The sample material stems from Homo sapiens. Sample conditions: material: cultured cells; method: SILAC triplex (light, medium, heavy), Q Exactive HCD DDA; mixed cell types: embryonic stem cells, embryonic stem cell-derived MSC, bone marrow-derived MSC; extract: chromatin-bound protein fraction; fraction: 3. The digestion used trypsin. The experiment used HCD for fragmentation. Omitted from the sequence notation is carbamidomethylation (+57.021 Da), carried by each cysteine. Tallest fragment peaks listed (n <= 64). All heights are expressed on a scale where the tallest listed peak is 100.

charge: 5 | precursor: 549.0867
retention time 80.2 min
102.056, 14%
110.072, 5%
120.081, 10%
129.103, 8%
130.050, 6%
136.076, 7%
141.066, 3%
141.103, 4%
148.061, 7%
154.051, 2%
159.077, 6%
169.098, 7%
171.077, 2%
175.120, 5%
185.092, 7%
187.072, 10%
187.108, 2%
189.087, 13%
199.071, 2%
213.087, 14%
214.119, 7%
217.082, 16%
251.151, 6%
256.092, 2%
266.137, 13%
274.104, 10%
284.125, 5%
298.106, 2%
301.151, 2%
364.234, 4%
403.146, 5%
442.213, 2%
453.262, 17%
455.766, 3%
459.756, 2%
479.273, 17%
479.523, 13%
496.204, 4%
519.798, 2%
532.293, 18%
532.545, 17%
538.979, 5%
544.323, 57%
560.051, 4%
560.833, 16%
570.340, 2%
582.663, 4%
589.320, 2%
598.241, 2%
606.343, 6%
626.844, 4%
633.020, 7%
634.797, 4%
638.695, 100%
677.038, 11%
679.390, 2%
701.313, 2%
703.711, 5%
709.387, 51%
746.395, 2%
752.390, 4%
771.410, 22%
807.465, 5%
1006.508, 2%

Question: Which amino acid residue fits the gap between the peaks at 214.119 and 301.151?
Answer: The distance between the peaks is 87.032, which fits the residue mass of serine (S), 87.032.

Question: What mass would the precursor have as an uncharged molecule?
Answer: 2740.397 Da [(m/z − 1.00728) × 5].

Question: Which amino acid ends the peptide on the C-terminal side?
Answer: That is arginine (R).

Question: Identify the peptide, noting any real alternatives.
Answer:
  GGVSEGEPDPADPKREPLPSRPLNAR [high]

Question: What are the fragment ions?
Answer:
102.056: E immonium
141.103: PA-28 internal
159.077: EG-28 internal
169.098: PA internal
175.120: y1
185.092: PS internal
187.072: EG internal
187.108: VS internal
189.087: SE-28 internal
199.071: SE-18 internal
213.087: PD internal
214.119: b3
217.082: SE internal
256.092: SEG-18 internal
274.104: SEG internal
284.125: GEP internal
301.151: b4
403.146: SEGE internal
455.766: y8(2+)
496.204: PDPAD internal
544.323: y14(3+)
560.833: y10(2+)
570.340: y5
582.663: y15(3+)
598.241: b7-18
606.343: y16(3+)
638.695: y17(3+)
677.038: y18(3+)
709.387: y19(3+)
771.410: y21(3+)
807.465: y14-17(2+)

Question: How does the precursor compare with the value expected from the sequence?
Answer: Calculated m/z 549.0851 implies an error of +2.9 ppm.

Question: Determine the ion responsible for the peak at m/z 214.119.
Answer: Peak at m/z 214.119, assigned b3: the first 3 residues (GGV), charge 1+.

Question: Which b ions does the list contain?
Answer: b3 and b4.

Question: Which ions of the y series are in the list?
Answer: y1, y5, y8, y10, y14, y15, y16, y17, y18, y19 and y21.